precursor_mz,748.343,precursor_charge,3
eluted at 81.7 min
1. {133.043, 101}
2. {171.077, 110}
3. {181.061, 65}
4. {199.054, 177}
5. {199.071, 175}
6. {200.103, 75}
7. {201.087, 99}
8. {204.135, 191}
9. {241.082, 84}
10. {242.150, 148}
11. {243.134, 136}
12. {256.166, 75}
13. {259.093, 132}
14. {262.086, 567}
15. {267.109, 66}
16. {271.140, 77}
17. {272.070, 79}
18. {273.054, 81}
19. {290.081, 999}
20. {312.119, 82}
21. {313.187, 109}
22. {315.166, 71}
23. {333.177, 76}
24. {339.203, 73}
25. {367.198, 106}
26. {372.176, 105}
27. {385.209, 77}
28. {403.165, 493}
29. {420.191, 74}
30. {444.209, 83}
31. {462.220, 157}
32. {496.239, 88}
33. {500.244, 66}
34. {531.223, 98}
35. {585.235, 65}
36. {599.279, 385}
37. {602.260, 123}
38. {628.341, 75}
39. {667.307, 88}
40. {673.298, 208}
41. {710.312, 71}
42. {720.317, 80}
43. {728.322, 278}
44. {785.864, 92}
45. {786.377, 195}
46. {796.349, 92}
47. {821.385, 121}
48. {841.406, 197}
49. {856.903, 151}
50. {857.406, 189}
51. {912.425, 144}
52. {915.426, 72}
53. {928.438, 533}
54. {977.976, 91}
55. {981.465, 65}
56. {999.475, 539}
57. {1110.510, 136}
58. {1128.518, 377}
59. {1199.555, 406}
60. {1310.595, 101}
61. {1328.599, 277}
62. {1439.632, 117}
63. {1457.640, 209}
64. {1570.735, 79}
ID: C[+57.0215]ELQAALEEAEASLEHEEGK [about even]; or C[+57.0215]EIQAALEEAEASLEHEEGK [about even]
The I/L forms fit the peaks equally well.
Assigned peaks under the best match: 204.14 (y(2)), 333.18 (y(3)), 462.22 (y(4)), 599.28 (y(5)), 728.32 (y(6)), 841.41 (y(7)), 928.44 (y(8)), 999.48 (y(9)), 500.24 (y(9)++), 1128.52 (y(10)), 1199.56 (y(11)), 1328.60 (y(12)), 1457.64 (y(13)), 1570.74 (y(14)), 785.86 (y(14)++), 821.39 (y(15)++), 856.90 (y(16)++), 290.08 (b(2)), 403.17 (b(3)), 531.22 (b(4)), 602.26 (b(5)), 673.30 (b(6)), 786.38 (b(7)), 915.43 (b(8)), 315.17 (y(3)-H2O), 444.21 (y(4)-H2O), 710.31 (y(6)-H2O), 981.47 (y(9)-H2O), 1110.51 (y(10)-H2O), 1310.60 (y(12)-H2O), 1439.63 (y(13)-H2O), 720.32 (y(13)-H2O++), 912.43 (y(17)-NH3++), 272.07 (b(2)-H2O), 585.24 (b(5)-NH3), 133.04 (a(1)), 262.09 (a(2)), 200.10 (internal QA), 201.09 (internal EA), 241.08 (internal EE-H2O), 242.15 (internal LQ), 243.13 (internal EL), 256.17 (internal AAL), 259.09 (internal EE), 267.11 (internal EH), 271.14 (internal QAA), 313.19 (internal LQA), 372.18 (internal LEE), 385.21 (internal AALE), 857.41 (y(16)++ iso1)

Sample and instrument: Taxonomy: Mus musculus. The proteins were cleaved with trypsin. Data acquired on Q Exactive.